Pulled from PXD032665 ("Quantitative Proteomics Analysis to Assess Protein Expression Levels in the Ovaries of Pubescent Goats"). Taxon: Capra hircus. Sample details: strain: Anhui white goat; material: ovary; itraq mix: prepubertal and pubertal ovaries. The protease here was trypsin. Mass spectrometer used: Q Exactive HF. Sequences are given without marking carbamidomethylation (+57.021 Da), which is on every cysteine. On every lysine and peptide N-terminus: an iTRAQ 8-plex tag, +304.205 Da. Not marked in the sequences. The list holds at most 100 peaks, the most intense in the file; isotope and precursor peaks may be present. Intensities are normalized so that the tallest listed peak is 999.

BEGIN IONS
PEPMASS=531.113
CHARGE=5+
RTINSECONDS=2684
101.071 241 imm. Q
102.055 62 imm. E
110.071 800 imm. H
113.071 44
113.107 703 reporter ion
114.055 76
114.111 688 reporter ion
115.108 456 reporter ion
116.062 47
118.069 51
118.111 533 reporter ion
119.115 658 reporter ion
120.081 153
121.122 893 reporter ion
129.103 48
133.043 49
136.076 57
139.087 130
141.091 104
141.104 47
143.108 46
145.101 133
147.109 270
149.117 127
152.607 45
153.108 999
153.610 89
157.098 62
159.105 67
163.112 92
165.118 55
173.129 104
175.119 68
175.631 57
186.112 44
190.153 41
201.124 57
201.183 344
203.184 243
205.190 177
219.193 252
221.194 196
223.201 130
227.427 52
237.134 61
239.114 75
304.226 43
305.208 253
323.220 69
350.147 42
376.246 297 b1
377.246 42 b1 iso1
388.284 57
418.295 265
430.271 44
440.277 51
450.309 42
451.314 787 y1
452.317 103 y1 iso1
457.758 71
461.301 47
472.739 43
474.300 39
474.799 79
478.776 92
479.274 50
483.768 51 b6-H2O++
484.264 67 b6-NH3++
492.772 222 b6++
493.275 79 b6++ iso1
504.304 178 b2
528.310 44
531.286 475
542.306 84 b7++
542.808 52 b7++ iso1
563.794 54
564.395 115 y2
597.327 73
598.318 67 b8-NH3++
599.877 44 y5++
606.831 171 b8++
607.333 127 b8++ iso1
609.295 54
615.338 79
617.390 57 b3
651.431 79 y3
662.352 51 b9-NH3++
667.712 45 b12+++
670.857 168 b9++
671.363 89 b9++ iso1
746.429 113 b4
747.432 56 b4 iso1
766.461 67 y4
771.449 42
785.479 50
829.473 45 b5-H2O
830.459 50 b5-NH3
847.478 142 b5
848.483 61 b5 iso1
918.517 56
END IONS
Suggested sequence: AQLETHVEQLKDSLK
ID confidence: 99%
Mods: only the fixed ones; Formula: C96[13C]21H199N30[15N]3O35; Calculated monoisotopic mass: 2650.5422 Da; Neutral mass: 2650.529 Da